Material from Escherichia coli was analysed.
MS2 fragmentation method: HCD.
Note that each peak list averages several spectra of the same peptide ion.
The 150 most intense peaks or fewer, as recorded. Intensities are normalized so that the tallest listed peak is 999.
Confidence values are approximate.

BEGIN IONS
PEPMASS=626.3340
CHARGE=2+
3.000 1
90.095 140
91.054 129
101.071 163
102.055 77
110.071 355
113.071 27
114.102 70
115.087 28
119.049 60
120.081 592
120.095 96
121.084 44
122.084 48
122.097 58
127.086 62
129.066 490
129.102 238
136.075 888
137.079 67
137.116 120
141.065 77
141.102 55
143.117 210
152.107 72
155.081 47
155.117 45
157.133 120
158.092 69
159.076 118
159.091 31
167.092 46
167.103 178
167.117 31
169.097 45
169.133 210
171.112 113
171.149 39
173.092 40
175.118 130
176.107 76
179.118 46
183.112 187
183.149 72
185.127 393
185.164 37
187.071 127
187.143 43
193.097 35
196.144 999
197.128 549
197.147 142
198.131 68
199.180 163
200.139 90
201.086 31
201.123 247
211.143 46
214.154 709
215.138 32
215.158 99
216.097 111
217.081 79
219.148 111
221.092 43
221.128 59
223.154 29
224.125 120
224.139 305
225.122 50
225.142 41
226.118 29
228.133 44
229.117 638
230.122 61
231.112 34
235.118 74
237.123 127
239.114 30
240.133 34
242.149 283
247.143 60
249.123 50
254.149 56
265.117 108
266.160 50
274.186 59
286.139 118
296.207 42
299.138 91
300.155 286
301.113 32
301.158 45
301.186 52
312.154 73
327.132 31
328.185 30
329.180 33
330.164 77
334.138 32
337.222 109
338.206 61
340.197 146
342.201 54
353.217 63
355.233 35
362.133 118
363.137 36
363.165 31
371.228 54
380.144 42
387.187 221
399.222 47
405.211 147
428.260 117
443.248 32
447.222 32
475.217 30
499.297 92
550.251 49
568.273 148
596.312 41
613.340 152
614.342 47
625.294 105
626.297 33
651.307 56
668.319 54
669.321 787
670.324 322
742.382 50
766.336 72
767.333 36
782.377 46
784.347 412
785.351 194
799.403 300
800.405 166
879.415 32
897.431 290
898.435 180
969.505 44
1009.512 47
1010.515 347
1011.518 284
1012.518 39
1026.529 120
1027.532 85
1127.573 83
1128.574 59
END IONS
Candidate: QILLDTYYGR(+10.01)
P(correct): 99%
Not ruled out: none found
Monoisotopic mass: 1250.6535 Da; Share of listed intensity explained: 36%; Organism: Escherichia coli; Order not shown by the fragments: Q1-I2
What each peak is: 136.075 is Imm-Y | 669.321 is y5 | 214.154 is a2 | 784.347 is y6 | 185.127 is y1 | 1010.515 is b8 | 670.324 is y5 iso1 | 224.139 is b2-H2O | 897.431 is y7 | 1011.518 is b8 iso1 | 242.149 is b2 | 785.351 is y6 iso1 | 898.435 is y7 iso1 | 101.071 is a1 | 568.273 is y4 | 405.211 is y3 | 362.133 is DTY-H2O internal | 337.222 is b3-H2O | 215.158 is a2 iso1 | 330.164 is LDT internal | 312.154 is LDT-H2O internal | 766.336 is y6-H2O | 137.079 is Imm-Y iso1 | 338.206 is b3-NH3 | 651.307 is y5-H2O | 342.201 is LLD internal | 225.122 is b2-NH3 | 380.144 is DTY internal | 225.142 is b2-H2O iso1 | 1012.518 is b8 iso2 | 767.333 is y6-H2O iso1 | 363.137 is DTY-H2O internal iso1 | 355.233 is b3 | 879.415 is y7-H2O | 443.248 is LLDT internal | 167.117 is y1-H2O